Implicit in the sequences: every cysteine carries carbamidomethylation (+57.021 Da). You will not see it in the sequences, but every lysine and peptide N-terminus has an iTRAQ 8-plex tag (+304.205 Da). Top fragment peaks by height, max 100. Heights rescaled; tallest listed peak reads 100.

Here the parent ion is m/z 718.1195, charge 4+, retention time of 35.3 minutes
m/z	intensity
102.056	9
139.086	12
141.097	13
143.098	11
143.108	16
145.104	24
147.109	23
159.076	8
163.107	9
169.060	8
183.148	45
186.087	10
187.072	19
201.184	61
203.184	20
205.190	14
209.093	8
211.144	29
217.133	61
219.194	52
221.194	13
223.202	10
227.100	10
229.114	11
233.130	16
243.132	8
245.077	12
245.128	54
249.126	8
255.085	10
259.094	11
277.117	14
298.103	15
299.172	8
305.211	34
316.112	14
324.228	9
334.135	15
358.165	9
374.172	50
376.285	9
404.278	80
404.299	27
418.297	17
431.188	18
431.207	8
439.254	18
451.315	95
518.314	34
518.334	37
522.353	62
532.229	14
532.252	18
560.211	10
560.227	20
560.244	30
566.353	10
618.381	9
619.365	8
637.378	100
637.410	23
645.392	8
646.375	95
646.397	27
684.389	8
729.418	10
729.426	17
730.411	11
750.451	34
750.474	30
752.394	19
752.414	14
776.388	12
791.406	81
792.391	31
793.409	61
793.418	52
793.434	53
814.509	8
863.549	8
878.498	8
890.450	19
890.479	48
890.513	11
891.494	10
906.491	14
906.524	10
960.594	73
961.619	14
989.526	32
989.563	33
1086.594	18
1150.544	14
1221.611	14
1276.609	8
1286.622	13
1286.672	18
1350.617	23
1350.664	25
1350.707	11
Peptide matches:
1. VNQM[Oxidation]IEDAEPFEGEPLLDAK - almost certain
Formula: C112[13C]14H201N29[15N]2O42S; Mass error: -6.5 ppm; Explained intensity: 37%; Cleavages seen: 13 of 19; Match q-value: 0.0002; Order not shown by the fragments: E6-A8, P10-E14
Assigned peaks: 451.315: y1, 522.353: y2, 637.378: y3, 750.474: y4, 863.549: y5, 960.594: y6, 404.278: b1, 518.334: b2, 646.375: b3, 793.418: b4, 906.491: b5, 1221.611: b8, 1350.664: b9, 619.365: y3-H2O, 729.418: b4-CH4SO, 776.388: b4-NH3, 376.285: a1, 618.381: a3, 878.498: a5, 298.103: internal EDA-H2O, 316.112: internal EDA, 324.228: internal PLL, 374.172: internal EPF, 431.188: internal PFEG, 439.254: internal PLLD, 305.211: whole tag

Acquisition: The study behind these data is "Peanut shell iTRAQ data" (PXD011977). Sample: Arachis hypogaea. Recorded for this sample: run type: fraction series; material: shell; extract: high-pH reversed-phase peptide fraction; itraq channels: mixed treatment conditions. The proteins had been digested by trypsin. Measurements were performed with TripleTOF 5600 as the instrument.